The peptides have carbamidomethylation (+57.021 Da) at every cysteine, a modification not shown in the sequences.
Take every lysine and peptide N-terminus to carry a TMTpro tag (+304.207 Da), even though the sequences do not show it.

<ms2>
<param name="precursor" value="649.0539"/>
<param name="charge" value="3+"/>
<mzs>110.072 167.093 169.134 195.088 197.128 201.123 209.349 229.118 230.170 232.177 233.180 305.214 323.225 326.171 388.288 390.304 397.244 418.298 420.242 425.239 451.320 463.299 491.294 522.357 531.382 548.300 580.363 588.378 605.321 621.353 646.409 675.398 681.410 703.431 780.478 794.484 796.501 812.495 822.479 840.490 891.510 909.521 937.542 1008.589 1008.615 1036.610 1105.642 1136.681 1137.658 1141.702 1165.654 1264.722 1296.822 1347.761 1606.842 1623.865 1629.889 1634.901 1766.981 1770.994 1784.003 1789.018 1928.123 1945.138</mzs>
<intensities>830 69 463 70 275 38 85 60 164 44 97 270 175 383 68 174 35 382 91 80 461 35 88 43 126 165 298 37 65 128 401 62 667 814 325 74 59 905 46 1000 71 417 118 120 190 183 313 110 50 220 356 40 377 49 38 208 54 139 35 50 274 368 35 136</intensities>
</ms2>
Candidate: IIDGHPVEVTEK, probability 0.90
Molecular formula: C75[13C]14H147N17[15N]4O26
Calculated mass: 1944.1177 Da
Mass error: +11.4 ppm
Matched intensity: 74%
Cleavages seen: 11 of 11
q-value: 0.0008
Protein: Periostin (POSTN, A0A9F2WF84)
Position in protein: 732-743
Species: Python bivittatus
Annotated peaks: y1 +K (451.320); y2 +E (580.363); y3 +T (681.410); y4 +V (780.478); y5 +E (909.521); y6 +V (1008.589); y7 +P (1105.642); b1 +I (418.298); b2 +I (531.382); b3 +D (646.409); b4 +G (703.431); b5 +H (840.490); b6 +P (937.542); b7 +V (1036.610); b8 +E (1165.654); b9 +V (1264.722); y5-H2O (891.510); b5-H2O (822.479); b10-H2O (1347.761); a1 (390.304); a5 (812.495); a7 (1008.615); a8 (1137.658); internal GH-CO (167.093); internal PV-CO (169.134); internal GH (195.088); internal PV (197.128); internal VT (201.123); internal ID (229.118); internal PVE (326.171); internal PVEV (425.239); imm H (110.072); intact tag (305.214)

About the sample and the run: Sample: Python bivittatus. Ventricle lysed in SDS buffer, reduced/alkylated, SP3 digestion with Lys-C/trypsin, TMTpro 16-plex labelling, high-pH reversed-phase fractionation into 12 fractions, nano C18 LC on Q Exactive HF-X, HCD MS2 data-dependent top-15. Recorded for this sample: material: heart ventricle tissue; mixed: pooled feeding timepoints (TMT multiplex). Proteins were cut into peptides with trypsin. Run on Q Exactive HF-X. The peak lists were processed by MaxQuant, which moves fragments of known charge to their 1+ m/z.